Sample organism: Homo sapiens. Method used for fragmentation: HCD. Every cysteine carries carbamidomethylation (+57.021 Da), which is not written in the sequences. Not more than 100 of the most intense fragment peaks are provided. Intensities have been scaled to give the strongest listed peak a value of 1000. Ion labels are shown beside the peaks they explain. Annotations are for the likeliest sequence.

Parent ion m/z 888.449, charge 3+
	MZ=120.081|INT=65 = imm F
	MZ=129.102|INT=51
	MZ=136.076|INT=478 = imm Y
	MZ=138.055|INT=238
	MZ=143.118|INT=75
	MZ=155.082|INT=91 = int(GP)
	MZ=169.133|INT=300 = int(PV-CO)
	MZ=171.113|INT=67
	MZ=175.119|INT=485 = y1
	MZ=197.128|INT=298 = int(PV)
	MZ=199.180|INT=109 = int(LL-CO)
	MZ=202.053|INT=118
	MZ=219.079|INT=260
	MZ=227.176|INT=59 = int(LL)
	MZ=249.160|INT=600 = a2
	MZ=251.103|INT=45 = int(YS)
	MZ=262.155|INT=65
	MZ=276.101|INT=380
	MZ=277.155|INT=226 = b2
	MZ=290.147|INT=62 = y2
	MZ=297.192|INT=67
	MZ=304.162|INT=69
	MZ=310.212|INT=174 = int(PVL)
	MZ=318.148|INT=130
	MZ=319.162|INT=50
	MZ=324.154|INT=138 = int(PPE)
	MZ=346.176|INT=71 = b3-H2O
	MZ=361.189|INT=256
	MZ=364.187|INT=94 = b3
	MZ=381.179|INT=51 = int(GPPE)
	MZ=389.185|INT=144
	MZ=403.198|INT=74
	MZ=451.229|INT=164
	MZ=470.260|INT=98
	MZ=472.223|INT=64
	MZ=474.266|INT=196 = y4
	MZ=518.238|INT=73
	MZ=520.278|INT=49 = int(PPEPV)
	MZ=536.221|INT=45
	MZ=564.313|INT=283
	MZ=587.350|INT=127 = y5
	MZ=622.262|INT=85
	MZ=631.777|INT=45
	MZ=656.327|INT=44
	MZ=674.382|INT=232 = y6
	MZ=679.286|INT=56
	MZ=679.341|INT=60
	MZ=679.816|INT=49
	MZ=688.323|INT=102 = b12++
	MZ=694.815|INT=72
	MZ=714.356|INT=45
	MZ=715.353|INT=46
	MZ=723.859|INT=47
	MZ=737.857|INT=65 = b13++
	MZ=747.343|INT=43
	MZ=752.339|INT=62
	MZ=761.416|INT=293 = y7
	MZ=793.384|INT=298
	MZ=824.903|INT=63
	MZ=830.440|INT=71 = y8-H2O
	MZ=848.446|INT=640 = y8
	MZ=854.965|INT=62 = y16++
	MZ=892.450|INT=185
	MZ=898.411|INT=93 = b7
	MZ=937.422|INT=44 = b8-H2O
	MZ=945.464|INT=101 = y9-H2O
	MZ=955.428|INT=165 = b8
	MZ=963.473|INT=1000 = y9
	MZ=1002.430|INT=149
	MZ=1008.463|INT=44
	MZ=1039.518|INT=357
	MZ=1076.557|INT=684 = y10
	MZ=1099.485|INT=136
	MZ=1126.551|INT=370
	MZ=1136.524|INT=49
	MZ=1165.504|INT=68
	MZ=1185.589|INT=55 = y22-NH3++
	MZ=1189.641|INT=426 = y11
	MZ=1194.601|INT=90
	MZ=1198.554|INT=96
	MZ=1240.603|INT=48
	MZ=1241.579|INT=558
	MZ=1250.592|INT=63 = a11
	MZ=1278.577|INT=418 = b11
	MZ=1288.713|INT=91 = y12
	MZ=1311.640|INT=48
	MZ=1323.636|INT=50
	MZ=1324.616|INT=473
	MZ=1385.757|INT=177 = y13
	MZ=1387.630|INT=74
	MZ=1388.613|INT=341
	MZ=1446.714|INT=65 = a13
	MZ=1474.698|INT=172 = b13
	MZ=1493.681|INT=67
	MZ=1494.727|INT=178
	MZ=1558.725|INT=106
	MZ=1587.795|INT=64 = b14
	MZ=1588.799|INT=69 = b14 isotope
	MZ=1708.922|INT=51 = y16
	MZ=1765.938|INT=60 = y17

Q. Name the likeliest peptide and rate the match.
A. LYSYSFHGPPEPVLLDSSSILADR
Posterior probability: 0.99